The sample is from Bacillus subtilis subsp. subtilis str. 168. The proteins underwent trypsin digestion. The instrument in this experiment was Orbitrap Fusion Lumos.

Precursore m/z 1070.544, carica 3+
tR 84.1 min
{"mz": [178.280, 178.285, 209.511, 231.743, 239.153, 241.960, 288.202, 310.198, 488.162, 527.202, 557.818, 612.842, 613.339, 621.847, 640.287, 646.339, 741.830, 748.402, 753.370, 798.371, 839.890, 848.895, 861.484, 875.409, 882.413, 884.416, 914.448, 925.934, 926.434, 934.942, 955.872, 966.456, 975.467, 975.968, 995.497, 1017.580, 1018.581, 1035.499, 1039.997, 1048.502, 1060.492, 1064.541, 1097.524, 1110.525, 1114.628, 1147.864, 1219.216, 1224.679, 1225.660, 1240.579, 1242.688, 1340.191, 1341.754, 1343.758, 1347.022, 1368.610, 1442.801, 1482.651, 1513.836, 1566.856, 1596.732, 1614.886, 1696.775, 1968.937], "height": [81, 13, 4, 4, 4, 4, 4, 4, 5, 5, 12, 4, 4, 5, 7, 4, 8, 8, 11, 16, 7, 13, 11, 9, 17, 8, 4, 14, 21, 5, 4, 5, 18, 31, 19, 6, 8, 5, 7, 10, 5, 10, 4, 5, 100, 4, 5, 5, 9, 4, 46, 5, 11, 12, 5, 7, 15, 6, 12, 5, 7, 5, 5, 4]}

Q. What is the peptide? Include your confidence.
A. HM(ox)NQILEIDEENLTATVQPGVITLDMIR
Estimated probability: 99%

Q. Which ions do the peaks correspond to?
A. y2 (288.202) | y6 (748.402) | y7 (861.484) | y9 (1017.580) | y10 (1114.628) | y10++ (557.818) | y11 (1242.688) | y11++ (621.847) | y12 (1341.754) | y13 (1442.801) | y14 (1513.836) | y15 (1614.886) | b4 (527.202) | b5 (640.287) | b6 (753.370) | b7 (882.413) | b8 (995.497) | b9 (1110.525) | b11 (1368.610) | b12 (1482.651) | b12++ (741.830) | b13++ (798.371) | b14 (1696.775) | b14++ (848.895) | b15++ (884.416) | b16++ (934.942) | b18++ (1048.502) | y11-H2O (1224.679) | y11-NH3 (1225.660) | y11-H2O++ (612.842) | y11-NH3++ (613.339) | b14-H2O++ (839.890) | b15-H2O++ (875.409) | b16-H2O++ (925.934) | b17-H2O++ (975.467) | b18-NH3++ (1039.997) | precursor-H2O+++ (1064.541) | int(DEEN) (488.162) | b16-H2O++ M+1 (926.434) | b17-H2O++ M+1 (975.968)

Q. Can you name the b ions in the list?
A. b4, b5, b6, b7, b8, b9, b11, b12, b13, b14, b15, b16 and b18.

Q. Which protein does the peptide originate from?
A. Glycolate oxidase subunit GlcD (glcD, P94535), residues 93 to 120.

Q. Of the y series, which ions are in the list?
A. y2, y6, y7, y9, y10, y11, y12, y13, y14 and y15.